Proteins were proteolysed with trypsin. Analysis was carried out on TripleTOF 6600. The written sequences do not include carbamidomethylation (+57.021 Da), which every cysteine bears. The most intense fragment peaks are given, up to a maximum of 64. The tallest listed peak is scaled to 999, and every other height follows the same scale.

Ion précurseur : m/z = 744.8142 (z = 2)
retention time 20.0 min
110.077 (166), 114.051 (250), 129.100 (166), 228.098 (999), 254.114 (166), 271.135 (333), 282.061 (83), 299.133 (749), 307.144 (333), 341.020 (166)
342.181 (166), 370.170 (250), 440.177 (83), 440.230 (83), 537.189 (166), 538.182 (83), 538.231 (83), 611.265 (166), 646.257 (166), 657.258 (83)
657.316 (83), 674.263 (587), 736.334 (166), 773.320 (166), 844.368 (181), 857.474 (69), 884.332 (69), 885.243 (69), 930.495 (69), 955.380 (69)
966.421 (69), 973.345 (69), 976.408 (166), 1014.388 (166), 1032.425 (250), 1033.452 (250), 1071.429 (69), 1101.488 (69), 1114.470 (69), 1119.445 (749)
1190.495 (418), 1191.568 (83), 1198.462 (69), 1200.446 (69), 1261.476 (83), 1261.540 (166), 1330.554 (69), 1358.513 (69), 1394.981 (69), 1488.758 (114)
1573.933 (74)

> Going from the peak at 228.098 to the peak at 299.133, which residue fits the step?
The peaks are 71.035 apart, matching alanine (A) with residue mass 71.037.

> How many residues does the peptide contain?
Peptide length = 14 residues.

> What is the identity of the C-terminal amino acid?
K (lysine).

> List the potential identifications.
1) [Acetyl]-ANAASGMAVHDDCK [near certain, 99%]

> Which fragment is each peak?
{"b2": 228.098, "b3": 299.133, "y10": 1119.445, "y5": 674.263, "y11": 1190.495, "a3": 271.135, "y2": 307.144, "b4": 370.170, "y9": 1032.425, "y7": 844.368, "y4": 537.189, "y6": 773.320, "y12": 1261.540, "b5-NH3": 440.177}

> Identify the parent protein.
Actin-depolymerizing factor 1-like (LOC101504938, A0A1S2YFY5), residues 2 to 15; it is shared, with other genes numbering 3.

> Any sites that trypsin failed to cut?
There are none.

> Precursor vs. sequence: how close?
Calculated m/z: 744.8139; error: +0.4 ppm.